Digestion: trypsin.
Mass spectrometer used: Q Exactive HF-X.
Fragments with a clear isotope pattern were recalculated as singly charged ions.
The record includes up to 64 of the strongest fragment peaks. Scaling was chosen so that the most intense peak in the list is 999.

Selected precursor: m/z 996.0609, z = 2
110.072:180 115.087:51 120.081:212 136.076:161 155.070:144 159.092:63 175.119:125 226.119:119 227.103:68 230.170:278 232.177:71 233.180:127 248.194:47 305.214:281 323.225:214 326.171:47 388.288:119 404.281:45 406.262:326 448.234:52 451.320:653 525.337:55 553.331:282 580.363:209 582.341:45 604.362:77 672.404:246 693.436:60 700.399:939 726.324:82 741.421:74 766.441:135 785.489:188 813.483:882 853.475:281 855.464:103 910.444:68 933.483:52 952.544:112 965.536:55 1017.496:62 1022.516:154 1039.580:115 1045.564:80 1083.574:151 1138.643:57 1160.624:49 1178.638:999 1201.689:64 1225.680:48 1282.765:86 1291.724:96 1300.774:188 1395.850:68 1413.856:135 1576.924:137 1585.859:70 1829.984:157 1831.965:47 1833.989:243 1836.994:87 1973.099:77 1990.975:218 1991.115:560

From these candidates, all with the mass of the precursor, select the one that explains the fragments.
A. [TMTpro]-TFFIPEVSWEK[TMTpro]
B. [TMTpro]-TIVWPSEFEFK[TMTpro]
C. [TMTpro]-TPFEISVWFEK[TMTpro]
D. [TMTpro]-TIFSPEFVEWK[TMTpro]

A; [TMTpro]-TFFIPEVSWEK[TMTpro].

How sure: 0.99
What each peak is:
- 451.320: y1
- 580.363: y2
- 766.441: y3
- 853.475: y4
- 952.544: y5
- 1178.638: y7
- 1291.724: y8
- 1585.859: y10
- 406.262: b1
- 553.331: b2
- 700.399: b3
- 813.483: b4
- 1039.580: b6
- 1138.643: b7
- 1225.680: b8
- 1160.624: y7-H2O
- 525.337: a2
- 672.404: a3
- 785.489: a4
- 1991.115: prec
- 227.103: internal-PE
- 326.171: internal-PEV
- 120.081: immonium F
- 159.092: immonium W
- 305.214: tag ion